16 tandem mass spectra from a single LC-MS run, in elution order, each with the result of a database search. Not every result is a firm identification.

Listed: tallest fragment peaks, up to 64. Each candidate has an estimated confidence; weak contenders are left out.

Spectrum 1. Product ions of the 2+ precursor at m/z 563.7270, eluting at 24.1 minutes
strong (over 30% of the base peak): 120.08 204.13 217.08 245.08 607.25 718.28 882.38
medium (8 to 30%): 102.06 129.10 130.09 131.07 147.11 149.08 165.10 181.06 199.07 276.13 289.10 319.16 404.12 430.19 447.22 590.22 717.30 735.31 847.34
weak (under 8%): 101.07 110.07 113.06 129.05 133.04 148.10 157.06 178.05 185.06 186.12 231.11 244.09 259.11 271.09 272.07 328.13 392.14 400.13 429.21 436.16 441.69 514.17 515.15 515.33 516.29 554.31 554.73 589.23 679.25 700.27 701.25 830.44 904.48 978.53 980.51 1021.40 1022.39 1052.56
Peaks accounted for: y1 (147.11), y2 (204.13), y3 (319.16), y4 (447.22), y5 (607.25), y6 (735.31), y7 (882.38), y7^2 (441.69), b2 (245.08), b3 (392.14), y1-18 (129.10), y1-17 (130.09), y2-18 (186.12), y4-18 (429.21), y4-17 (430.19), y5-18 (589.23), y5-17 (590.22), y6-18 (717.30), y6-17 (718.28), a2 (217.08), int(QD) (244.09), int(FQ) (276.13), int(QC[+57.0215]) (289.10), int(C[+57.0215]QD) (404.12), int(FQC[+57.0215]) (436.16), immonium Q (101.07), immonium E (102.06), immonium F (120.08), immonium C(cam) (133.04)
Likeliest peptide: N[+0.9840]EFQC[+57.0215]QDGK [99%]
Cleavages seen: 7 of 8

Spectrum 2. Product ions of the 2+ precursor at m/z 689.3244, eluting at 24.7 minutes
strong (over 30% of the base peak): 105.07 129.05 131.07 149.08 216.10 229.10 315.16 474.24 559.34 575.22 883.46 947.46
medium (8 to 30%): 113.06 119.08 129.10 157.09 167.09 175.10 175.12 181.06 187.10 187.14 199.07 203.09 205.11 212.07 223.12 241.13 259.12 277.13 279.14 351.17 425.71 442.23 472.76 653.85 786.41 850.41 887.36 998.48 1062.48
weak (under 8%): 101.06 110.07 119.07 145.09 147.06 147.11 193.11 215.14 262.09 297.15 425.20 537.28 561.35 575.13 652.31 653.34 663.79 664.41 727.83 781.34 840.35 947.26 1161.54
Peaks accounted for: y1 (175.12), y5 (652.31), y7 (850.41), y7^2 (425.71), y8 (947.46), y8^2 (474.24), y9 (1062.48), y10 (1161.54), b2 (216.10), b3 (315.16), y7-64 (786.41), y8-64 (883.46), y8-64^2 (442.23), b2-17 (199.07), b3-18 (297.15)
Likeliest peptide: SQVDPPTTTM[+15.9949]QR via the M+1 peak [98%]
Cleavages seen: 6 of 11

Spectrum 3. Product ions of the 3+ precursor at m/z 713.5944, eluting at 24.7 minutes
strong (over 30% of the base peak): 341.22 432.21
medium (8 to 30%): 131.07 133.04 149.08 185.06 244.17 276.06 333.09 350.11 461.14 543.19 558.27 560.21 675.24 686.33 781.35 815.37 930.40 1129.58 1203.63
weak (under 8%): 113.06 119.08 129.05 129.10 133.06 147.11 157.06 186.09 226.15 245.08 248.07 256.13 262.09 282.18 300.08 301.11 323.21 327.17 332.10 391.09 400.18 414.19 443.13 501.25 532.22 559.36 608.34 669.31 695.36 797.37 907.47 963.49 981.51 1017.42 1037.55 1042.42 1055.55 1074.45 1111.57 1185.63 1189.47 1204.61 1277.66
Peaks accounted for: y1 (147.11), y2 (244.17), y3 (341.22), y4 (501.25), y5 (558.27), y6 (686.33), y7 (815.37), y8 (930.40), y9 (1017.42), y10 (1074.45), y11 (1189.47), b2 (276.06), b3 (333.09), b4 (461.14), b5 (560.21), b6 (675.24), y1-18 (129.10), y2-18 (226.15), y3-18 (323.21), y6-17 (669.31), y7-18 (797.37), b4-18 (443.13), b5-17 (543.19), a1 (133.04), a2 (248.07), a5 (532.22), int(GQ) (186.09), int(DE) (245.08), int(DGQ) (301.11), int(DC[+57.0215]D) (391.09), int(DGQV) (400.18)
Likeliest peptide: C[+57.0215]DGQVDC[+57.0215]DN[+0.9840]GSDEQGC[+57.0215]PPK [98%]
Cleavages seen: 16 of 18

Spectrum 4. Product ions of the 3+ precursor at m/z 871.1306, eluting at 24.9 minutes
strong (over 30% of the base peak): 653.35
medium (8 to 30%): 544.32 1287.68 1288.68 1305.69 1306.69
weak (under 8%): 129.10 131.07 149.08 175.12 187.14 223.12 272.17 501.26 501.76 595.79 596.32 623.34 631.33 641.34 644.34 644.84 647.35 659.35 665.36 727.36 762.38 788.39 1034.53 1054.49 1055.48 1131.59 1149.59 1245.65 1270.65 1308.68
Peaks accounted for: nothing assigned
Likeliest peptide: unassigned

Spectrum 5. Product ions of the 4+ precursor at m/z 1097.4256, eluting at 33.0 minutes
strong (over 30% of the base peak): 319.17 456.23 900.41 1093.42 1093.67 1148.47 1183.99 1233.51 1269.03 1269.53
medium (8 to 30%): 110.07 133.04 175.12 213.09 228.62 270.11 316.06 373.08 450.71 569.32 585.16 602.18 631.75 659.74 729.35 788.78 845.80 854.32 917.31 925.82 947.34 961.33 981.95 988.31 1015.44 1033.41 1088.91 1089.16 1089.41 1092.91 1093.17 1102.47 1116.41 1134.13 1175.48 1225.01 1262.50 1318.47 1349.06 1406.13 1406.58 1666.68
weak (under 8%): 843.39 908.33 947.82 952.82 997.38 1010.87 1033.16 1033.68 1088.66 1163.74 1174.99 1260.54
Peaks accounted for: y1 (175.12), y3 (319.17), y4 (456.23), y4^2 (228.62), y5 (569.32), y6 (729.35), y7 (843.39), y8 (900.41), y8^2 (450.71), y9 (1015.44), y10 (1102.47), y11 (1262.50), y11^2 (631.75), y14 (1666.68), y19^2 (1148.47), y20^2 (1183.99), y21^2 (1233.51), y22^2 (1269.03), y23^2 (1349.06), b3 (316.06), b4 (373.08), b6 (585.16), b9 (988.31), b10 (1116.41), b12 (1318.47), b12^2 (659.74), b14^2 (788.78), b15^2 (845.80), b16^2 (925.82), b17^2 (961.33), b18^2 (1010.87), y20-18^2 (1174.99), y20-17^2 (1175.48), y21-17^2 (1225.01), y22-17^2 (1260.54), b16-17^2 (917.31), b17-17^2 (952.82), prec-17^4 (1093.17), int(PD) (213.09), int(GPD) (270.11), immonium H (110.07), immonium C(cam) (133.04), prec-17^4 13C (1093.42), prec-17^4 13C2 (1093.67), y22^2 13C (1269.53)
Likeliest peptide: C[+39.9949]DGGPDC[+57.0215]KDKSDEENC[+57.0215]AVATC[+57.0215]RPDEFQC[+57.0215]SDGNC[+57.0215]IHGSR [70%]

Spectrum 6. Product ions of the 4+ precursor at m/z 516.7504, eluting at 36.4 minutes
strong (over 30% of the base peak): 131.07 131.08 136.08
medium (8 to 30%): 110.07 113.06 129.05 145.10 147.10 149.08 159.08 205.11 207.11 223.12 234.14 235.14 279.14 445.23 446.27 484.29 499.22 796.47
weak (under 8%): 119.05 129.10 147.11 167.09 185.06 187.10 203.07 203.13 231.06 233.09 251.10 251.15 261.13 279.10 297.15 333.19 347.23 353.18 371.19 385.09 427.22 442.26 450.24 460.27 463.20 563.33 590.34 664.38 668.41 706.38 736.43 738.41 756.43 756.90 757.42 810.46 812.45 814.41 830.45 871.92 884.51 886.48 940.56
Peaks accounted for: nothing assigned
Likeliest peptide: no reliable match

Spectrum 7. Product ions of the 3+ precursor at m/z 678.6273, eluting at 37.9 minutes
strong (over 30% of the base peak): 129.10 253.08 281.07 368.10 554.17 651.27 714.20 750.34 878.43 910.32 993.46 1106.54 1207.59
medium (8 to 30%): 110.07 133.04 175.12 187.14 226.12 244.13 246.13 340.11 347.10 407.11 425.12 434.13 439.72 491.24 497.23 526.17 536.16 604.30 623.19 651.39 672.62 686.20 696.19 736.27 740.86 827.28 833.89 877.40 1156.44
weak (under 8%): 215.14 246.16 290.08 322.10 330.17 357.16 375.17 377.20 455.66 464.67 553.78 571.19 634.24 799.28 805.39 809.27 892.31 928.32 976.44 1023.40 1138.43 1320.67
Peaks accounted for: y1 (175.12), y2 (246.16), y3 (377.20), y4 (491.24), y5 (651.27), y6 (750.34), y7 (878.43), y7^2 (439.72), y8 (993.46), y8^2 (497.23), y9 (1106.54), y9^2 (553.78), y10 (1207.59), y10^2 (604.30), y11 (1320.67), y12^2 (740.86), y13^2 (805.39), y14^2 (833.89), y15^2 (877.40), b2 (281.07), b3 (368.10), b4 (425.12), b5 (554.17), b6 (714.20), b7 (827.28), b8 (928.32), b8^2 (464.67), b10 (1156.44), y5-17 (634.24), y8-17 (976.44), b4-18 (407.11), b5-18 (536.16), b6-18 (696.19), b7-18 (809.27), b8-18 (910.32), b8-18^2 (455.66), b9-18 (1023.40), b10-18 (1138.43), a2 (253.08), a3 (340.11), a5 (526.17), a6 (686.20), a7 (799.28), prec-18^3 (672.62), int(IT-28) (187.14), int(IT) (215.14), int(DK) (244.13), int(EC[+57.0215]) (290.08), int(TLD) (330.17), int(GEC[+57.0215]) (347.10), int(C[+57.0215]IT-18) (357.16), int(C[+57.0215]IT) (375.17), int(SGEC[+57.0215]) (434.13), immonium H (110.07), immonium C(cam) (133.04)
Likeliest peptide: C[+39.9949]HSGEC[+57.0215]ITLDKVC[+57.0215]NMAR [75%]

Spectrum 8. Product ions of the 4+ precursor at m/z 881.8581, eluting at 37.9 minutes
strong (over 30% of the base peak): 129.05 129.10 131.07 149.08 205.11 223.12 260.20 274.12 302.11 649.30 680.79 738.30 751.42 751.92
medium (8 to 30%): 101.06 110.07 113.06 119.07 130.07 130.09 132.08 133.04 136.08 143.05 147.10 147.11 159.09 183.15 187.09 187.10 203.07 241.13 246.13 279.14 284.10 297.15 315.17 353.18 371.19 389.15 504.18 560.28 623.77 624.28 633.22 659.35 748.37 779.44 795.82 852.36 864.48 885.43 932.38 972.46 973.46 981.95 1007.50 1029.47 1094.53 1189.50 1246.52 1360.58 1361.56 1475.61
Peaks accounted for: y1 (147.11), y2 (260.20), y5 (649.30), y6 (748.37), y7 (885.43), y8 (972.46), y10 (1189.50), y11 (1246.52), y11^2 (623.77), y12 (1361.56), y13 (1475.61), y13^2 (738.30), y14^2 (795.82), y15^2 (852.36), y16^2 (932.38), b2 (302.11), b3 (389.15), b4 (504.18), b5 (633.22), y1-18 (129.10), y1-17 (130.09), b2-18 (284.10), a2 (274.12), immonium H (110.07), immonium C(cam) (133.04), immonium W (159.09), y8 13C (973.46)
Likeliest peptide: DWSDEPIKEC[+57.0215]GTNEC[+57.0215]LDNN[+0.9840]GGC[+57.0215]SHVC[+57.0215]NDLK [60%] / DWSDEPIKEC[+57.0215]GTNEC[+57.0215]LDN[+0.9840]NGGC[+57.0215]SHVC[+57.0215]NDLK [35%]
Same sequence; the site is what is uncertain.

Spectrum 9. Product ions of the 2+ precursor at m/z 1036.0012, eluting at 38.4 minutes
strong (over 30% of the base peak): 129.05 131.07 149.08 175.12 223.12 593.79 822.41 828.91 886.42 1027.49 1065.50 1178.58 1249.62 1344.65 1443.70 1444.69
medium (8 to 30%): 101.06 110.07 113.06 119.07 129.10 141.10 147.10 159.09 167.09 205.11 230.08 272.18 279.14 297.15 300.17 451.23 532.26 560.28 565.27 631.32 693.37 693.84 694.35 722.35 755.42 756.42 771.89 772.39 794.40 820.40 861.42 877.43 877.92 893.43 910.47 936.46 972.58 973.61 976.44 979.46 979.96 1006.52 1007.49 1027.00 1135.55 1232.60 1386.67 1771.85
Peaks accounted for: y1 (175.12), y3 (451.23), y4 (565.27), y5 (693.37), y6 (822.41), y7 (936.46), y8 (1065.50), y9 (1178.58), y11 (1386.67), y11^2 (693.84), y12 (1443.70), y12^2 (722.35), y13^2 (771.89), y14^2 (828.91), y15 (1771.85), y15^2 (886.42), y16^2 (979.46), b2 (300.17), b8 (893.43), b9 (1006.52), b10 (1135.55), b11 (1249.62), y10-17 (1232.60), y14-17^2 (820.40), y15-18^2 (877.43), y15-17^2 (877.92), a2 (272.18), prec-18^2 (1027.00), prec-17^2 (1027.49), int(N[+0.9840]N) (230.08), immonium H (110.07), immonium W (159.09), y13^2 13C (772.39), y16^2 13C (979.96), y12 13C (1444.69)
Likeliest peptide: LWN[+0.9840]NVGHALENEKNFER [98%]
Cleavages seen: 14 of 16

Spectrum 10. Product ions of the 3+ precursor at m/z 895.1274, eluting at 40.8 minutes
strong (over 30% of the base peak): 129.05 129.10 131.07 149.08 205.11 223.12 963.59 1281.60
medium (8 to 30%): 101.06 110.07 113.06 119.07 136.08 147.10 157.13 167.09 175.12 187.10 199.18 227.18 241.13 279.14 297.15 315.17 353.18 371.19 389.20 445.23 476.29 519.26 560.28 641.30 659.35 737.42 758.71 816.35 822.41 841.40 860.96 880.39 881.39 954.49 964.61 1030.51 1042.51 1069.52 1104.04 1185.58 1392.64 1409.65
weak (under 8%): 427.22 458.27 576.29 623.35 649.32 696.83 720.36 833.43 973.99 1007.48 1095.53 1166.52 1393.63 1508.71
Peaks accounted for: y1 (175.12), y5 (576.29), y8 (841.40), y9 (954.49), y10 (1069.52), y12 (1281.60), y12^2 (641.30), y13 (1409.65), y14 (1508.71), y19^2 (1030.51), y20^2 (1104.04), y21^2 (1185.58), b4 (476.29), b5 (623.35), y11-18 (1166.52), y13-17 (1392.64), y13-17^2 (696.83), y20-17^2 (1095.53), b4-18 (458.27), a2 (157.13), immonium H (110.07), immonium Y (136.08)
Likeliest peptide: ALKYFLQ[+0.9840]ATHVQPDDIGAHMNVGR via the M+1 peak [50%] / ALKYFLQATHVQPDDIGAHMNVGR via the M+2 peak [35%]
Either deamidation, or the instrument picked a heavier isotope.

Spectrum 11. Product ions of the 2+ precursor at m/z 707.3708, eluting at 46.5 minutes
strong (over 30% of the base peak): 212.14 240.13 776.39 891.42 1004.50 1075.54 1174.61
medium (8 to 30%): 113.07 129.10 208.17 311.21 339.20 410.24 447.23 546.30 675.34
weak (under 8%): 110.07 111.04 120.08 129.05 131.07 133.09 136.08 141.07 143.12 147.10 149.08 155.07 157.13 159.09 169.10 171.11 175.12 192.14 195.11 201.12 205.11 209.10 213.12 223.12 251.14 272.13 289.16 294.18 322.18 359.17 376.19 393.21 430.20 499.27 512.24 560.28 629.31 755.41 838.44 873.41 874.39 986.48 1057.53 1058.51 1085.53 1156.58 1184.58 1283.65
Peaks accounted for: y1 (175.12), y2 (289.16), y3 (376.19), y4 (447.23), y5 (546.30), y6 (675.34), y7 (776.39), y8 (891.42), y9 (1004.50), y10 (1075.54), y11 (1174.61), b1 (141.07), b2 (240.13), b3 (339.20), b4 (410.24), y2-17 (272.13), y3-17 (359.17), y4-17 (430.20), y8-18 (873.41), y8-17 (874.39), y9-18 (986.48), y10-18 (1057.53), y10-17 (1058.51), y11-18 (1156.58), b3-17 (322.18), b4-17 (393.21), a1 (113.07), a2 (212.14), a3 (311.21), int(VA-28) (143.12), int(VA) (171.11)
Likeliest peptide: [+26.0157]-NVVALDTEVASNR [85%]
Cleavages seen: 12 of 12

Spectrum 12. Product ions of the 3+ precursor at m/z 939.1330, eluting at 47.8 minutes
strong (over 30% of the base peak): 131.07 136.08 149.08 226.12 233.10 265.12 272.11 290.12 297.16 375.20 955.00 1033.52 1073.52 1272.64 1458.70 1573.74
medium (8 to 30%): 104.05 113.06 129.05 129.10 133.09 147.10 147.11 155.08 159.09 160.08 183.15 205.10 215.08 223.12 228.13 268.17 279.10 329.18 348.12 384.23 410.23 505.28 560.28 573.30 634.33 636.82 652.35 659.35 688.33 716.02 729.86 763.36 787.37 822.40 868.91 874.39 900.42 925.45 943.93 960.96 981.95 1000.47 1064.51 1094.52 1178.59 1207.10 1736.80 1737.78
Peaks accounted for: y1 (147.11), y4 (505.28), y5 (634.33), y6 (763.36), y7 (900.42), y10 (1272.64), y10^2 (636.82), y12 (1458.70), y12^2 (729.86), y13 (1573.74), y13^2 (787.37), y14 (1736.80), y14^2 (868.91), y15^2 (925.45), y16^2 (960.96), y18^2 (1073.52), y20^2 (1178.59), y21^2 (1207.10), b2 (233.10), b3 (290.12), y1-18 (129.10), y18-18^2 (1064.51), b2-18 (215.08), b3-18 (272.11), b7-18 (652.35), a2 (205.10), int(GP) (155.08), int(PQ) (226.12), int(NI) (228.13), int(LGP) (268.17), int(YN[+0.9840]) (279.10), int(PQA) (297.16), int(TGLG) (329.18), int(PQALY) (573.30), int(PQALYN[+0.9840]) (688.33), immonium M (104.05), immonium Y (136.08)
Likeliest peptide: MTGLGPLPQALYN[+0.9840]GEPFKHEEMNIK [99%]
Cleavages seen: 16 of 24

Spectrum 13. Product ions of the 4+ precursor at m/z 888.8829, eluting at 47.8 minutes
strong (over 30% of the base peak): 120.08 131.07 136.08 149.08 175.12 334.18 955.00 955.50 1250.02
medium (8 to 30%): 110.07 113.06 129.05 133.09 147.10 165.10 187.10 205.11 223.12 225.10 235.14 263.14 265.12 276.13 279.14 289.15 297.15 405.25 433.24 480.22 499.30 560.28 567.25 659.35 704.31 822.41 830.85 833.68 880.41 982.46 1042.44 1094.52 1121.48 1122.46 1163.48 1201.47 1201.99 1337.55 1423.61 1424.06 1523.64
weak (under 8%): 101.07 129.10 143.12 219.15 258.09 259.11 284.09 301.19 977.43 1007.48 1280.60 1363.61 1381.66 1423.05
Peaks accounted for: y1 (175.12), y3 (480.22), y4 (567.25), y5 (704.31), y7 (977.43), y9 (1163.48), y11 (1363.61), y12 (1523.64), y13^2 (830.85), y16^2 (1042.44), y18^2 (1121.48), y19^2 (1201.47), y20^2 (1250.02), y20^3 (833.68), y24^2 (1423.05), b3 (334.18), b4 (433.24), b8 (880.41), a2 (143.12), a4 (405.25), int(HS) (225.10), int(YV-28) (235.14), int(PC[+57.0215]) (258.09), int(YV) (263.14), int(FQ) (276.13), immonium Q (101.07), immonium H (110.07), immonium F (120.08), immonium Y (136.08)
Likeliest peptide: GLYVFQGDSSPC[+57.0215]SAFEFHC[+57.0215]LSGEC[+57.0215]IHSSW[+31.9898]R [85%]
Cleavages seen: 17 of 29

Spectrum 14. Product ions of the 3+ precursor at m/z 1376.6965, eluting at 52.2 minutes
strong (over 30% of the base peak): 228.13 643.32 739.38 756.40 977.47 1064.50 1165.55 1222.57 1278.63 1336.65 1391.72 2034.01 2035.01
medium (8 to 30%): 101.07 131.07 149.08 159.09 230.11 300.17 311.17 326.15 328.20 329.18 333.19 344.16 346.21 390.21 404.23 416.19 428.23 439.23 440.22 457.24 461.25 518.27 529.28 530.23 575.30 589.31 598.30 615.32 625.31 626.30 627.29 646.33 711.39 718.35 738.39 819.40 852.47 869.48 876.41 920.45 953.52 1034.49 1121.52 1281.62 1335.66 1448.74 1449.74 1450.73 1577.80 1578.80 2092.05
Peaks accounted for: y9 (920.45), y10 (977.47), y12 (1165.55), y27^2 (1391.72), y29^2 (1448.74), y31^2 (1578.80), immonium Q (101.07)
Likeliest peptide: KMNMLAGPQPYGGSKRPLPFAPRPAVEASTGGEATQETGK via the M+1 peak [40%] / KMN[+0.9840]MLAGPQPYGGSKRPLPFAPRPAVEASTGGEATQETGK [15%]
Either deamidation, or the instrument picked a heavier isotope.

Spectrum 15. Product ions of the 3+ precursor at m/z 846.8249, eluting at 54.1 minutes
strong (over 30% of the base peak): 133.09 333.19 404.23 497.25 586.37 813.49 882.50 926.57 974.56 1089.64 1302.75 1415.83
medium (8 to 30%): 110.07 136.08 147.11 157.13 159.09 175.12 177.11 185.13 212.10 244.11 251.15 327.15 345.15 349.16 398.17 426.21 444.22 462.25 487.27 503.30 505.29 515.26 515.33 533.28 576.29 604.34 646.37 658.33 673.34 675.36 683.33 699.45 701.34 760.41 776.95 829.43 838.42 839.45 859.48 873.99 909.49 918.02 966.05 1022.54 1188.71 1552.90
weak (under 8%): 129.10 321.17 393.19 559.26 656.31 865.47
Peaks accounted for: y1 (175.12), y4 (515.33), y5 (586.37), y6 (699.45), y7 (813.49), y8 (926.57), y9 (1089.64), y10 (1188.71), y11 (1302.75), y12 (1415.83), y13 (1552.90), y13^2 (776.95), y15^2 (882.50), y16^2 (918.02), y17^2 (974.56), y15-17^2 (873.99), y17-17^2 (966.05), int(IA-28) (157.13), int(IA) (185.13), int(PN) (212.10), int(HL) (251.15), int(PNH) (349.16), int(YAAR) (462.25), int(PNHLN) (576.29), int(PNHLNV) (675.36), immonium H (110.07), immonium Y (136.08)
Likeliest peptide: KYAARIAPNHLNVYINLANLIR via the M+1 peak [99%]
Cleavages seen: 14 of 21

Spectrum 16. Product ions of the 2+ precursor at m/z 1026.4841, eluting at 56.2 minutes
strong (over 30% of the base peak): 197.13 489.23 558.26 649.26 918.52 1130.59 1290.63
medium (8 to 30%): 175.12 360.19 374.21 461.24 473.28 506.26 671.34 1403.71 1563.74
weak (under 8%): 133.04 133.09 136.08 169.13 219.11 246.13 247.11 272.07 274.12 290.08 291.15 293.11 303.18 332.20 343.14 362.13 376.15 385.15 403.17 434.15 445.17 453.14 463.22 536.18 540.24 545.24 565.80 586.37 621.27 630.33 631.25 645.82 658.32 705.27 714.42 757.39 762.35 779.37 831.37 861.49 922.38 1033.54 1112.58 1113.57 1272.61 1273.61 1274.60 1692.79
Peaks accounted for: y1 (175.12), y2 (303.18), y3 (374.21), y4 (473.28), y5 (586.37), y6 (714.42), y7 (861.49), y8 (918.52), y9 (1033.54), y10 (1130.59), y10^2 (565.80), y11 (1290.63), y11^2 (645.82), y12 (1403.71), y13 (1563.74), y14 (1692.79), b2 (197.13), b3 (360.19), b4 (489.23), b5 (649.26), b6 (762.35), b7 (922.38), y10-18 (1112.58), y10-17 (1113.57), y11-18 (1272.61), b5-18 (631.25), a2 (169.13), a3 (332.20), a4 (461.24), a5 (621.27), int(C[+57.0215]L-28) (246.13), int(EC[+57.0215]-18) (272.07), int(C[+57.0215]L) (274.12), int(EC[+57.0215]) (290.08), int(YE) (293.11), int(EC[+57.0215]L-18) (385.15), int(EC[+57.0215]L) (403.17), int(C[+57.0215]LC[+57.0215]) (434.15), int(YEC[+57.0215]) (453.14), int(PDGFQ) (545.24), int(PDGFQL) (658.32), immonium C(cam) (133.04), immonium Y (136.08)
Likeliest peptide: [+26.0157]-IGYEC[+57.0215]LC[+57.0215]PDGFQLVAQR [90%]
Cleavages seen: 15 of 16

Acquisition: The biological material was derived from Homo sapiens. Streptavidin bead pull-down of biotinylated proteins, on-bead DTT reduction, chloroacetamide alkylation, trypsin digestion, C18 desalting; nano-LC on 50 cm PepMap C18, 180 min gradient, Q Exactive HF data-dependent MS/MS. Sample conditions: material: cultured cells incubated with human plasma; treatment: human plasma and biotin (TurboID proximity labeling); extract: streptavidin pull-down of biotinylated proteins. Proteins were digested with trypsin. Fragmentation was carried out by HCD.